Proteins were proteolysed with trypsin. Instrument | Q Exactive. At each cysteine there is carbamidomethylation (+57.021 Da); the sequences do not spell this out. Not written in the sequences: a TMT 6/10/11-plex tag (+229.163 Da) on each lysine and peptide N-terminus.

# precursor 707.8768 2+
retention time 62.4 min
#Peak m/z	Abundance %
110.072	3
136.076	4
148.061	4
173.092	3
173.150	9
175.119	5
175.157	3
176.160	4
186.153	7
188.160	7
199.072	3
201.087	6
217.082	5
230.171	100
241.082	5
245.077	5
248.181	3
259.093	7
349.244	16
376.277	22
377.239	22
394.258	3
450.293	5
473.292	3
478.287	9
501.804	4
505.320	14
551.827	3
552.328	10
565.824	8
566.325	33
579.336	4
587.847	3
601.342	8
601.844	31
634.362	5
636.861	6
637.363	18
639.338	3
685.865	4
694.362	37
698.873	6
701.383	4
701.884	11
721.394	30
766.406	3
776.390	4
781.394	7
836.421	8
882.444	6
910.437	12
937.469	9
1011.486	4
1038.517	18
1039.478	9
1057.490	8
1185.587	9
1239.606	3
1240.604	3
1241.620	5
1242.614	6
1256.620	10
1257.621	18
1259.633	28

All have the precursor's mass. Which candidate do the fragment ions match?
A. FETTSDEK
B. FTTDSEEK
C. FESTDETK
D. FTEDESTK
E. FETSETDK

Chosen: B (FTTDSEEK). Per candidate, the matched b and y ions number 6 for A, 14 for B, 6 for C, 6 for D and 6 for E.

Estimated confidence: firm, 99%
Fragment assignments: 230.171 intact tag, 349.244 a(1), 376.277 y(1), 377.239 b(1), 450.293 a(2), 478.287 b(2), 505.320 y(2), 579.336 b(3), 634.362 y(3), 694.362 b(4), 698.873 p-H2O(2+), 721.394 y(4), 781.394 b(5), 836.421 y(5), 882.444 a(6), 910.437 b(6), 937.469 y(6), 1011.486 a(7), 1038.517 y(7), 1039.478 b(7)